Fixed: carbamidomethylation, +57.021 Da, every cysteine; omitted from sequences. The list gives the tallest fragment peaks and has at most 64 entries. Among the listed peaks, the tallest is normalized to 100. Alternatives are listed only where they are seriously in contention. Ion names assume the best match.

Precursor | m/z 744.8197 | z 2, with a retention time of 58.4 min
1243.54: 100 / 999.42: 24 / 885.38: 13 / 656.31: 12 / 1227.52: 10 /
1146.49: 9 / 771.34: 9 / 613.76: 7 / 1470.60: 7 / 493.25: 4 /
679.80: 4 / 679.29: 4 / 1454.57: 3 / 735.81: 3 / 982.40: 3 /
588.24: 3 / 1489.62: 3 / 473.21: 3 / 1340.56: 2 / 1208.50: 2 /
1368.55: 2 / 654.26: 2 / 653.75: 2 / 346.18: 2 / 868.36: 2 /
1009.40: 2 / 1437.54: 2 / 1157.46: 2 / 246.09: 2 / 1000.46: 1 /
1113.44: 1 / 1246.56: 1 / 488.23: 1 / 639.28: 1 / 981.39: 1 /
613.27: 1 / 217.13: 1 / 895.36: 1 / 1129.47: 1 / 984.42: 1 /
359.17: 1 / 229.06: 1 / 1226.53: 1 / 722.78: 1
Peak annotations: 229.06 (b2-NH3), 246.09 (b2), 346.18 (y3), 359.17 (int NPF), 473.21 (int NPFN), 493.25 (y4), 588.24 (int PFNND), 613.27 (y10-H2O++), 613.76 (y10-NH3++), 639.28 (y5-NH3), 656.31 (y5), 679.29 (y11++), 679.80 (y11++ isotope), 735.81 (prec-H2O++), 771.34 (y6), 885.38 (y7), 982.40 (y8-NH3), 999.42 (y8), 1129.47 (y9-NH3), 1146.49 (y9), 1243.54 (y10), 1340.56 (y11-NH3)
Interpretation: MNPFNNDYFNGR
ID confidence: almost certain
Chemical formula: C65H89N19O20S; Calculated monoisotopic mass: 1487.6252 Da; Precursor error: -0.2 ppm; Share of listed intensity explained: 81%; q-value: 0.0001; Source protein: Complement component C9 (c9, A0A8C9X220); Position in protein: 163-174; Observed mass: 1487.625 Da

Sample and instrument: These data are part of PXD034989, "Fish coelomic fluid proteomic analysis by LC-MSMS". Proteolysis: trypsin. MS used: timsTOF Pro.